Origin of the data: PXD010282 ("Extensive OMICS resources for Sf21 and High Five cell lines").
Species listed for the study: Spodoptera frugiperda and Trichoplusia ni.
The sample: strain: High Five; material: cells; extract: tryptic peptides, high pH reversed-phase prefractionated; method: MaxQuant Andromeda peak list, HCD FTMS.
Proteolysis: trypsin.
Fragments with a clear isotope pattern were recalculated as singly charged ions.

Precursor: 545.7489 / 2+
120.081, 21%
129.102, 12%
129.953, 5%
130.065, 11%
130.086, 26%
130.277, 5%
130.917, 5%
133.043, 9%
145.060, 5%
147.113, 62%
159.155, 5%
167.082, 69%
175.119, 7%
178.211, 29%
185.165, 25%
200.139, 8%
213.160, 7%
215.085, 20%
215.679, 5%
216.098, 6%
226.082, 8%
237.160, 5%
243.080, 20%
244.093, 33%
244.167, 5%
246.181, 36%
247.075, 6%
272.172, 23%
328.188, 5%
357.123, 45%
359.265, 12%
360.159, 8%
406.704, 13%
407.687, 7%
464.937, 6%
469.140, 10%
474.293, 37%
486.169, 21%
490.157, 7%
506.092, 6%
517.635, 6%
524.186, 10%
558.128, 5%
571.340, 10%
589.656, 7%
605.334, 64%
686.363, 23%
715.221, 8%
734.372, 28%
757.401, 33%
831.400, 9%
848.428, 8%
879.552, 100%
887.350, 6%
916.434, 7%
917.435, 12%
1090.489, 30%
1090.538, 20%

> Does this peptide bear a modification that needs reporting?
Yes. Mods: cyclisation to pyroglutamate on the N-terminus.

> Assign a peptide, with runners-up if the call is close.
[-17.0265]-QMNEMDLVK
Estimated confidence: secure

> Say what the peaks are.
y1 (147.11), y2 (246.18), y3 (359.27), y4 (474.29), y5 (605.33), y6 (734.37), y7 (848.43), b2 (243.08), b3 (357.12), b4 (486.17), y1-H2O (129.10), y1-NH3 (130.09), y7-NH3 (831.40), b4-NH3 (469.14), a2 (215.09), p (1090.49), int. DLV (328.19), int. MDL (360.16), int. NEMD (490.16)

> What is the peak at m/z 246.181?
It is y2 at m/z 246.181: the last 2 residues (VK), charge 1+.

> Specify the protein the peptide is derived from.
Beta-lactamase-like protein 2 homolog (LOC113501039, A0A7E5WBM1, Trichoplusia ni), residues 233 to 241.

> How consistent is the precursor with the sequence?
Against the calculated m/z of 545.7490, the error is -0.2 ppm.